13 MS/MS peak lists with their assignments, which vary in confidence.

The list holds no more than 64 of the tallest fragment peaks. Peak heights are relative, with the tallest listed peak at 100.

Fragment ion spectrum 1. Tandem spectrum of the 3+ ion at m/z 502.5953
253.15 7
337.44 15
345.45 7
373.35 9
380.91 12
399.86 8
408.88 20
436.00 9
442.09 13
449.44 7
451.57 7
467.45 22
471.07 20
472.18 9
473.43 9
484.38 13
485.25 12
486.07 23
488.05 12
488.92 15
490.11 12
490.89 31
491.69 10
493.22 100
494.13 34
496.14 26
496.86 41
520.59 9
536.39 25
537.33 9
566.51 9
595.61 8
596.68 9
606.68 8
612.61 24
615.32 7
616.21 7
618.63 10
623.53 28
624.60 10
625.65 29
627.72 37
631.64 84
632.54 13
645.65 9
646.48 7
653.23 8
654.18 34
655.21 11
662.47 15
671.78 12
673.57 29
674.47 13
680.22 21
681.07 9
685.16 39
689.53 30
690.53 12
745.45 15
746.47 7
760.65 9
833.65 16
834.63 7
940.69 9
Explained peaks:
- 536.39: y_5
- 673.57: y_6
- 940.69: y_9
- 471.07: y_9++
- 627.72: y_12++
- 685.16: y_13++
- 253.15: b_2
- 467.45: b_4
- 566.51: b_5
- 623.53: b_6
- 833.65: b_8
- 486.07: b_9++
- 345.45: y_3-NH3
- 520.59: y_10++ or b_10-H2O++
- 496.86: precursor-H2O+++
- 537.33: y_5 M+1
- 624.60: b_6 M+1
- 674.47: y_6 M+1
- 834.63: b_8 M+1
Peptide: HDTLVGPLHSSQSK, 99%
Bonds covered: 7 of 13
Taxon: Selaginella moellendorffii
Neutral mass: 1504.764 Da

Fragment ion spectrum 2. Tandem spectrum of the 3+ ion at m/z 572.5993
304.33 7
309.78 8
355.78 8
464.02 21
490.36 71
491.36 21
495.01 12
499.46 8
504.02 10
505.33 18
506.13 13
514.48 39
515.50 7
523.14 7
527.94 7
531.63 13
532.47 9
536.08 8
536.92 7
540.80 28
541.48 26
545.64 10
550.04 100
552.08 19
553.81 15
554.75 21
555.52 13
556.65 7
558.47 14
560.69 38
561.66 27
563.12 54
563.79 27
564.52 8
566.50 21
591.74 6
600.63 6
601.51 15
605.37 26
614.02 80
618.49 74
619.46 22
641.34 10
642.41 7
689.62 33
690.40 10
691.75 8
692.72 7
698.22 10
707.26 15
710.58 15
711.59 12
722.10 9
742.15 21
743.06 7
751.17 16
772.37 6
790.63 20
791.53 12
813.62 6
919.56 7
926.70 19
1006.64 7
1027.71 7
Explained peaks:
- 304.33: y_2
- 490.36: y_4
- 618.49: y_5
- 689.62: y_6
- 790.63: y_7
- 919.56: y_8
- 1006.64: y_9
- 504.02: y_9++
- 560.69: y_10++
- 751.17: y_13++
- 710.58: b_6
- 926.70: b_8
- 464.02: b_8++
- 1027.71: b_9
- 514.48: b_9++
- 550.04: b_10++
- 614.02: b_11++
- 707.26: b_13++
- 600.63: y_5-H2O
- 601.51: y_5-NH3
- 698.22: b_13-H2O++
- 309.78: y_5++ or b_8+++
- 491.36: y_4 M+1
- 619.46: y_5 M+1
- 791.53: y_7 M+1
Peptide: SKHDEISETAQGEER, 99%
Bonds covered: 9 of 14
Taxon: Selaginella moellendorffii
Neutral mass: 1714.776 Da

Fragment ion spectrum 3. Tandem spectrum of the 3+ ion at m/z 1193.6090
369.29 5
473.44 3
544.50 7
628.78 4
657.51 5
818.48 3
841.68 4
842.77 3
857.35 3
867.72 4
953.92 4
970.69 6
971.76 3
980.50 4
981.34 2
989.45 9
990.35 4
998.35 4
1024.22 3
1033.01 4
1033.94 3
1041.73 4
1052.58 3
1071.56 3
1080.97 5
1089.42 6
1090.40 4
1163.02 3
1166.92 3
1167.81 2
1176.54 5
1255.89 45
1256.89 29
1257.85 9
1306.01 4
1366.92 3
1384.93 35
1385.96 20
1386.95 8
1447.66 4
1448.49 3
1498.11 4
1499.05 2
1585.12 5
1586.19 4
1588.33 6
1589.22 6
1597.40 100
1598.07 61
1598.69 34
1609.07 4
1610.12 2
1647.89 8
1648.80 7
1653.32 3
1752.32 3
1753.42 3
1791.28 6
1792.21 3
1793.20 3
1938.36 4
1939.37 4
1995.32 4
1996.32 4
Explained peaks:
- 473.44: y_5
- 544.50: y_6
- 657.51: y_7
- 841.68: y_9
- 1255.89: y_13
- 1384.93: y_14
- 1498.11: y_15
- 1585.12: y_16
- 857.35: y_18++
- 1447.66: y_29++
- 970.69: b_10
- 1071.56: b_11
- 1995.32: b_20
- 998.35: b_20++
- 1041.73: b_21++
- 1163.02: b_23++
- 1366.92: y_14-H2O
- 989.45: b_20-H2O++
- 1089.42: b_22-H2O++
- 971.76: b_10 M+1
- 1256.89: y_13 M+1
- 1385.96: y_14 M+1
- 1499.05: y_15 M+1
- 1586.19: y_16 M+1
- 1996.32: b_20 M+1
Peptide: (ac)-AATTPSDGNLTLIELLVDGASLEPDSDALIASGGPR, 90%
Bonds covered: 12 of 35
Neutral mass: 3577.805 Da

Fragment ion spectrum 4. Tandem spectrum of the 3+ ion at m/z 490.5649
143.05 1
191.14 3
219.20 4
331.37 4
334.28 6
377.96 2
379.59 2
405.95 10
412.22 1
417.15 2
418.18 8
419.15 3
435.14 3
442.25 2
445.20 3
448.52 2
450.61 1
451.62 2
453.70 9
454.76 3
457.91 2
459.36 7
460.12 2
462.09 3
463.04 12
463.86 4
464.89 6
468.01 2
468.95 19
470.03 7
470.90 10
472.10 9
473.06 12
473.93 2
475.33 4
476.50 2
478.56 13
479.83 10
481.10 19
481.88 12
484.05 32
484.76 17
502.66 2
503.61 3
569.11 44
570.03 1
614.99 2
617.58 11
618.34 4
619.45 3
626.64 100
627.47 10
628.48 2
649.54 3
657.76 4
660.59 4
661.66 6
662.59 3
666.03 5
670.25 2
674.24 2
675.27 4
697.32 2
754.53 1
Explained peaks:
- 569.11: y_10++
- 626.64: y_11++
- 219.20: b_2
- 334.28: b_3
- 617.58: y_11-H2O++
- 191.14: a_2
- 405.95: y_7++ or b_8-H2O++
- 484.76: precursor-H2O+++
Peptide: SMDPNDPANQKPR, 75%
Neutral mass: 1468.673 Da

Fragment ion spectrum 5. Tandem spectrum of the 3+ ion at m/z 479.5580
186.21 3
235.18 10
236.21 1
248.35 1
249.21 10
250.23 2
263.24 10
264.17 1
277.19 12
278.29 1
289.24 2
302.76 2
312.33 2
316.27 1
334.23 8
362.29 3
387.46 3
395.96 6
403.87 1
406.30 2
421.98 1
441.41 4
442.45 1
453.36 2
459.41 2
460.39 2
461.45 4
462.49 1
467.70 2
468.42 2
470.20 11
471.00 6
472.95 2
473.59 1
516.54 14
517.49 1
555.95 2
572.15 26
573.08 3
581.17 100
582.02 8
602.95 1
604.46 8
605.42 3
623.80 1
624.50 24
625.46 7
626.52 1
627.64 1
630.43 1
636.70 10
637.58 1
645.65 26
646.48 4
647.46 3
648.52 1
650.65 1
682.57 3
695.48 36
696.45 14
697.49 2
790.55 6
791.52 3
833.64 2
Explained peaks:
- 441.41: y_3
- 604.46: y_4
- 790.55: y_5
- 395.96: y_5++
- 516.54: y_8++
- 581.17: y_9++
- 645.65: y_10++
- 277.19: b_2
- 406.30: b_3
- 572.15: y_9-H2O++
- 636.70: y_10-H2O++
- 249.21: a_2
- 442.45: y_3 M+1
- 605.42: y_4 M+1
- 791.52: y_5 M+1
Peptide: FEEAGIWYEHR, 99%
Bonds covered: 6 of 10
Neutral mass: 1435.652 Da

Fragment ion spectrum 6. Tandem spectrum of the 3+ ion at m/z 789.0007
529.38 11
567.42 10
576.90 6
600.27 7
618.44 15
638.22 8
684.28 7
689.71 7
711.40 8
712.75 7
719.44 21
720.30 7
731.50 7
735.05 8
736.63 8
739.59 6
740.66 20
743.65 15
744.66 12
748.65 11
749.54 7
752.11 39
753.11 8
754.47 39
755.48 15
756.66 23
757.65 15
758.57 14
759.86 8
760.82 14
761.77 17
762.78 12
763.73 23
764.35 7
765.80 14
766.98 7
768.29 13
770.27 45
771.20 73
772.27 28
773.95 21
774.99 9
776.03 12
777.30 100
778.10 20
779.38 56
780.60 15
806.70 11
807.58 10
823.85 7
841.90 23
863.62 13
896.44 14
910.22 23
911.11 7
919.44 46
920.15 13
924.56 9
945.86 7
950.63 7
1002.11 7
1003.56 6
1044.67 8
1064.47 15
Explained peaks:
- 618.44: y_5
- 863.62: y_8
- 950.63: y_9
- 1064.47: y_10
- 841.90: y_18++
- 529.38: b_5
- 754.47: b_8
- 752.11: b_17++
- 600.27: y_5-H2O
- 719.44: y_6 or y_15++
- 806.70: y_17++ or y_7
- 755.48: b_8 M+1
Peptide: VGEENPGASSGGGDSNSGSTQEGER, 90%
Bonds covered: 7 of 24
Taxon: Selaginella moellendorffii
Neutral mass: 2363.980 Da

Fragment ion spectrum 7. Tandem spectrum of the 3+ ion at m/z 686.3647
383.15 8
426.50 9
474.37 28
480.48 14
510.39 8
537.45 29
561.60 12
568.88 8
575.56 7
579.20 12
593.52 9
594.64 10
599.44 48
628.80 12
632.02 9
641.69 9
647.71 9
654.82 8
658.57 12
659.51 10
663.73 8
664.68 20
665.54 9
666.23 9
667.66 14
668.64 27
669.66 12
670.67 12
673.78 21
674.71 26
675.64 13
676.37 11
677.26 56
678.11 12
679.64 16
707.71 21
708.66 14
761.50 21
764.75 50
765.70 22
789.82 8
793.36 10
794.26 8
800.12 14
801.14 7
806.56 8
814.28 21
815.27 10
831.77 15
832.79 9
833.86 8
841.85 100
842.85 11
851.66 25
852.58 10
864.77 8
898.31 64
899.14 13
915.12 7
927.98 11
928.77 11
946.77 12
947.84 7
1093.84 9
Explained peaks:
- 480.48: y_4
- 537.45: y_5
- 707.71: y_7
- 764.75: y_8
- 383.15: y_8++
- 851.66: y_9
- 426.50: y_9++
- 793.36: y_15++
- 841.85: y_16++
- 898.31: y_17++
- 599.44: y_17+++
- 647.71: b_11++
- 789.82: b_15++
- 765.70: y_8 M+1
- 852.58: y_9 M+1
Peptide: YVLPSKEEFLSGGIGPHAR, 99%
Bonds covered: 8 of 18
Taxon: Selaginella moellendorffii
Neutral mass: 2056.072 Da

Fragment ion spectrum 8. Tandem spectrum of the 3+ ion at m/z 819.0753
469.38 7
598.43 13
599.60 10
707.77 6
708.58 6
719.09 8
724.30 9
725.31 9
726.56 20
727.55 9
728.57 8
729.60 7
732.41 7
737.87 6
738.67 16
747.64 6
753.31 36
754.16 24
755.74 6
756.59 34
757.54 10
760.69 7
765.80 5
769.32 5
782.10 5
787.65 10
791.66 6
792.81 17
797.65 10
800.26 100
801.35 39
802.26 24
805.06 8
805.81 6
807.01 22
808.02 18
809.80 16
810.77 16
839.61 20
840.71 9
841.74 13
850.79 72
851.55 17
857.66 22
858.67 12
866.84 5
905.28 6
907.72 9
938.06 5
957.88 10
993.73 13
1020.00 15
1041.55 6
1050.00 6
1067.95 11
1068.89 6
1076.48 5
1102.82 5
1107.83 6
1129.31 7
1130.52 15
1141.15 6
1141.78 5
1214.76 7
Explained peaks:
- 469.38: y_3
- 598.43: y_4
- 726.56: y_5
- 839.61: y_6
- 1214.76: y_9
- 800.26: y_13++
- 850.79: y_14++
- 957.88: y_16++
- 756.59: b_7
- 857.66: b_8
- 1067.95: b_19++
- 841.74: y_14-H2O++
- 727.55: y_5 M+1
- 757.54: b_7 M+1
- 840.71: y_6 M+1
- 858.67: b_8 M+1
Peptide: LEDIATLTPSSIDEMIQEFFR, 99%
Bonds covered: 9 of 20
Neutral mass: 2454.204 Da

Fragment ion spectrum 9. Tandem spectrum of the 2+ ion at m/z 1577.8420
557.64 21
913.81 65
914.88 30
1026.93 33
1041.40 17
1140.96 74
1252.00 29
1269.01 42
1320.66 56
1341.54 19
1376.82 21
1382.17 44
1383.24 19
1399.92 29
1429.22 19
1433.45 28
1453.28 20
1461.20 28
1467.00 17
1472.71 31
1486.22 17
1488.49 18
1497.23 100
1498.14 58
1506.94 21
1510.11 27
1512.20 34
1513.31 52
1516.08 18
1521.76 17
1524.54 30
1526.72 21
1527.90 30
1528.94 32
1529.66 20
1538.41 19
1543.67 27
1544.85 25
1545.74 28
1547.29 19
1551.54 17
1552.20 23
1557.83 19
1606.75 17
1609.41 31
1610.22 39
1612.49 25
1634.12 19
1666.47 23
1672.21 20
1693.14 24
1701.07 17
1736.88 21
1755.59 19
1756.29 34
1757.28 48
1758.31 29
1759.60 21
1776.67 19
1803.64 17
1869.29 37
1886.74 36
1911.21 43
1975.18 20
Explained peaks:
- 557.64: y_5
- 913.81: y_9
- 1026.93: y_10
- 1140.96: y_11
- 1269.01: y_12
- 1382.17: y_13
- 1497.23: y_14
- 1610.22: y_15
- 1757.28: y_16
- 1320.66: y_24++
- 1521.76: y_28++
- 1528.94: b_14-NH3
- 1252.00: y_12-NH3 or b_12-H2O
- 1869.29: y_17-NH3 or b_17-H2O
- 914.88: y_9 M+1
- 1383.24: y_13 M+1
- 1498.14: y_14 M+1
- 1758.31: y_16 M+1
Peptide: IVESSPALQQSEEFLDIQNLGAIDILGVR, 90%
Bonds covered: 11 of 28
Taxon: Selaginella moellendorffii
Neutral mass: 3153.669 Da

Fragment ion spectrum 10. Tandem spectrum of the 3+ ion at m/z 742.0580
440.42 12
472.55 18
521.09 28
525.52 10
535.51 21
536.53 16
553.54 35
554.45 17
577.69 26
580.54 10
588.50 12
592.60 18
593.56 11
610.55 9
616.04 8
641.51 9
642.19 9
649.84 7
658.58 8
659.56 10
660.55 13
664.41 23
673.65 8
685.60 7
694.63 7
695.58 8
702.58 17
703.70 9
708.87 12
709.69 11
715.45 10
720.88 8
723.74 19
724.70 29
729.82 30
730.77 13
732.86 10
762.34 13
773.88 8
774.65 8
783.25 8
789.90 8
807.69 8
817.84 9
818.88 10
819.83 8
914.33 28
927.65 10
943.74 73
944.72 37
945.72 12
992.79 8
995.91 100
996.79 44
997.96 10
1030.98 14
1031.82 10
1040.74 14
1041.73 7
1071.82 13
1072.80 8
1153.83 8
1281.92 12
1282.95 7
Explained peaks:
- 715.45: y_6
- 943.74: y_8
- 472.55: y_8++
- 1071.82: y_9
- 649.84: y_11++
- 762.34: y_13++
- 588.50: b_5
- 702.58: b_6
- 927.65: b_8
- 1040.74: b_9
- 521.09: b_9++
- 1153.83: b_10
- 577.69: b_10++
- 1281.92: b_11
- 641.51: b_11++
- 685.60: b_6-NH3
- 703.70: b_6 M+1
- 944.72: y_8 M+1
- 1041.73: b_9 M+1
- 1072.80: y_9 M+1
- 1282.95: b_11 M+1
Peptide: TMVQQNPQLLQPMLQELGR, 90%
Bonds covered: 7 of 18
Neutral mass: 2223.152 Da

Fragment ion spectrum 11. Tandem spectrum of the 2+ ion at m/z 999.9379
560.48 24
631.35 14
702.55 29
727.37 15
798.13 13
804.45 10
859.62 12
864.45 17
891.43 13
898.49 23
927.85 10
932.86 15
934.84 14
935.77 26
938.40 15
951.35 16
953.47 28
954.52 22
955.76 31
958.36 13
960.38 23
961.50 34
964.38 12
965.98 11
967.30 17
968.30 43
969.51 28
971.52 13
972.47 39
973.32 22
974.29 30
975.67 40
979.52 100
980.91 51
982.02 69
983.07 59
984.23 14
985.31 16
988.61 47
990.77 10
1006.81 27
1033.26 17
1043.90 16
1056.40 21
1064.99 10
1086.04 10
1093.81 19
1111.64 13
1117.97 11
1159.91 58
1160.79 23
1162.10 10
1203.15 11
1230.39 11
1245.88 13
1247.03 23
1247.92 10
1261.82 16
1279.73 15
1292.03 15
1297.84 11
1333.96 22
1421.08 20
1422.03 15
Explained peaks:
- 560.48: y_5
- 631.35: y_6
- 702.55: y_7
- 975.67: y_10
- 1159.91: y_12
- 1333.96: y_14
- 1421.08: y_15
- 798.13: y_17++
- 1111.64: b_12
- 1297.84: b_14
- 1279.73: b_14-H2O
- 1160.79: y_12 M+1
- 1422.03: y_15 M+1
Peptide: SMEGSSSSSPSSSVAAANAER, 99%
Bonds covered: 9 of 20
Taxon: Selaginella moellendorffii
Neutral mass: 1997.861 Da

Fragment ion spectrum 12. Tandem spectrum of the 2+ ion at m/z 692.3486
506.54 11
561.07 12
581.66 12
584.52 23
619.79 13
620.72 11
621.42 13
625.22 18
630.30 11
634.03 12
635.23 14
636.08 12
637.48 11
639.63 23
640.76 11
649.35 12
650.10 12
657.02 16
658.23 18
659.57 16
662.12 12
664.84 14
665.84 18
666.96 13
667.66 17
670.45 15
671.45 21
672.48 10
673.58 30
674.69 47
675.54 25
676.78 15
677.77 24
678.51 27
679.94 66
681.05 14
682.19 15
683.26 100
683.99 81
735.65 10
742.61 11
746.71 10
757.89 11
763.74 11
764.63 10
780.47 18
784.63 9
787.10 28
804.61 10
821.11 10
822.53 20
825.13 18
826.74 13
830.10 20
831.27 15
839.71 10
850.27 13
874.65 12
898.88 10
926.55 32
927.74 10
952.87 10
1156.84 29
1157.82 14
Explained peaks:
- 506.54: y_4
- 621.42: y_5
- 678.51: y_6
- 926.55: y_8
- 1156.84: y_10
- 683.26: precursor-H2O++
- 927.74: y_8 M+1
- 1157.82: y_10 M+1
Peptide: INTETFGDAFLR, 99%
Bonds covered: 5 of 11
Neutral mass: 1382.683 Da

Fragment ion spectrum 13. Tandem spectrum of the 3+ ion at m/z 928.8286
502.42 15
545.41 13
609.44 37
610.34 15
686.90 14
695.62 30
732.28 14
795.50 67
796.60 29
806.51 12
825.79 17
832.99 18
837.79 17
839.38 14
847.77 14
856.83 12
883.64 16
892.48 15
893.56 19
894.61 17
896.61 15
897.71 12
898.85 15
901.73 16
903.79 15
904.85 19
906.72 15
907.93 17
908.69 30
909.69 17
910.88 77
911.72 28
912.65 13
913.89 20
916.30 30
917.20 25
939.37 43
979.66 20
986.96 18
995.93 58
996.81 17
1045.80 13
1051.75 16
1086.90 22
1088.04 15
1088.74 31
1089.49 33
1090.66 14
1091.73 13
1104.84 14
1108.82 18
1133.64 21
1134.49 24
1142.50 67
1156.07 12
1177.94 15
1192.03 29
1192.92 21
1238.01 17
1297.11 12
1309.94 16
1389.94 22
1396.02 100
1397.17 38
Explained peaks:
- 609.44: y_6
- 795.50: y_7
- 908.69: y_8
- 979.66: y_9
- 1108.82: y_10
- 1389.94: y_13
- 695.62: y_13++
- 1142.50: y_22++
- 1177.94: y_23++
- 502.42: b_5
- 1086.90: b_11
- 1297.11: b_13
- 1396.02: b_14
- 839.38: b_17++
- 903.79: b_18++
- 939.37: b_19++
- 995.93: b_20++
- 1088.74: b_21++
- 986.96: b_20-H2O++
- 610.34: y_6 M+1
- 796.60: y_7 M+1
- 909.69: y_8 M+1
- 1088.04: b_11 M+1
- 1397.17: b_14 M+1
Peptide: LGFLAPGTDITPIVPALEAIWGNSM(ox)GK, 90%
Bonds covered: 10 of 26
Neutral mass: 2783.464 Da

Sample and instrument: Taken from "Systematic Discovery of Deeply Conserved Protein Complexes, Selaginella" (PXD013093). Sample species: Selaginella moellendorffii. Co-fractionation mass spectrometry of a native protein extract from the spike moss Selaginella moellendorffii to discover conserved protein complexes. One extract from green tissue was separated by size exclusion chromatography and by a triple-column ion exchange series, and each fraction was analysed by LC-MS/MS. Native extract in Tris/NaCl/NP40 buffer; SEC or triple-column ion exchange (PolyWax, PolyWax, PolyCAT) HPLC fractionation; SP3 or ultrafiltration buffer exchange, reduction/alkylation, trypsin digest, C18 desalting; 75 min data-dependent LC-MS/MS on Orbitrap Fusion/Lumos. Digestion was done with trypsin. Instrument of acquisition: Orbitrap Fusion Lumos. Fragment tolerance: 0.5 m/z.